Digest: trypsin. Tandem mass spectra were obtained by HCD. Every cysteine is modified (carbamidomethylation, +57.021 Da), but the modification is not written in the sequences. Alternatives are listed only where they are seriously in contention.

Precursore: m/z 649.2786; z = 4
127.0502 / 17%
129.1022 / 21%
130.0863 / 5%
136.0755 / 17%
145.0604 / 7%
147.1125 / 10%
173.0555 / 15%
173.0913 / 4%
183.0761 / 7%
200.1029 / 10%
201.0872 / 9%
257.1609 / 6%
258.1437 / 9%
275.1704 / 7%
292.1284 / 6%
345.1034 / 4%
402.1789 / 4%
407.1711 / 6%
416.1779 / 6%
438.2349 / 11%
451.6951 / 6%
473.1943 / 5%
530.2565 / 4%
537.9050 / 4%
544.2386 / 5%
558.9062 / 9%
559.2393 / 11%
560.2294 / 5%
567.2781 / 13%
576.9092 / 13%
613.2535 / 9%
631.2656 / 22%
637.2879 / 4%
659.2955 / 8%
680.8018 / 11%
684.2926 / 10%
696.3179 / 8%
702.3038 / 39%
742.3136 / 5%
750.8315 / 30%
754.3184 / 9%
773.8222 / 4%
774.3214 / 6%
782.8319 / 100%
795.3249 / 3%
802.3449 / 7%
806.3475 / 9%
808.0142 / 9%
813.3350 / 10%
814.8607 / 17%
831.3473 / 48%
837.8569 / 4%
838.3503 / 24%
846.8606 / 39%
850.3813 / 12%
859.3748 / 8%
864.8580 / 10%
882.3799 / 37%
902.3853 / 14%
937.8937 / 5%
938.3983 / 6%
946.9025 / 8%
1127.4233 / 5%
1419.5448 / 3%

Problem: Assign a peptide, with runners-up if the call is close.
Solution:
1. GDGDKSAAEAQGM[Oxidation]SREEYEEYQK, probability 99%

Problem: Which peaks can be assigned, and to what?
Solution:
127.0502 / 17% [unassigned]
129.1022 / 21% [y1-H2O]
130.0863 / 5% [y1-NH3]
136.0755 / 17% [immonium Y]
145.0604 / 7% [a2]
147.1125 / 10% [y1]
173.0555 / 15% [b2]
173.0913 / 4% [int AE-CO]
183.0761 / 7% [int AE-H2O]
200.1029 / 10% [int AQ]
201.0872 / 9% [int AE]
257.1609 / 6% [y2-H2O]
258.1437 / 9% [y2-NH3]
275.1704 / 7% [y2]
292.1284 / 6% [int YQ]
345.1034 / 4% [b4]
402.1789 / 4% [unassigned]
407.1711 / 6% [b9-H2O²⁺]
416.1779 / 6% [b9²⁺]
438.2349 / 11% [y3]
451.6951 / 6% [b10²⁺]
473.1943 / 5% [b5]
530.2565 / 4% [unassigned]
537.9050 / 4% [unassigned]
544.2386 / 5% [b12²⁺]
558.9062 / 9% [unassigned]
559.2393 / 11% [y8²⁺]
560.2294 / 5% [b6]
567.2781 / 13% [y4]
576.9092 / 13% [unassigned]
613.2535 / 9% [b7-H2O]
631.2656 / 22% [b7]
637.2879 / 4% [y9²⁺]
659.2955 / 8% [unassigned]
680.8018 / 11% [y10²⁺]
684.2926 / 10% [b8-H2O]
696.3179 / 8% [y5]
702.3038 / 39% [b8]
742.3136 / 5% [unassigned]
750.8315 / 30% [y12-CH4SO²⁺]
754.3184 / 9% [y11²⁺]
773.8222 / 4% [y12-H2O²⁺]
774.3214 / 6% [y12-NH3²⁺]
782.8319 / 100% [y12²⁺]
795.3249 / 3% [b16-NH3²⁺]
802.3449 / 7% [unassigned]
806.3475 / 9% [unassigned]
808.0142 / 9% [y21³⁺]
813.3350 / 10% [b9-H2O]
814.8607 / 17% [y13-CH4SO²⁺]
831.3473 / 48% [b9]
837.8569 / 4% [y13-H2O²⁺]
838.3503 / 24% [y13-NH3²⁺]
846.8606 / 39% [y13²⁺]
850.3813 / 12% [y14-CH4SO²⁺]
859.3748 / 8% [y6]
864.8580 / 10% [unassigned]
882.3799 / 37% [y14²⁺]
902.3853 / 14% [b10]
937.8937 / 5% [y15-H2O²⁺]
938.3983 / 6% [y15-NH3²⁺]
946.9025 / 8% [y15²⁺]
1127.4233 / 5% [unassigned]
1419.5448 / 3% [unassigned]

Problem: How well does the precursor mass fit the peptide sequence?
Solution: The calculated m/z is 649.2791, so the error is -0.8 ppm.

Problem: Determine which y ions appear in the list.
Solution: y1, y2, y3, y4, y5, y6, y8, y9, y10, y11, y12, y13, y14, y15 and y21.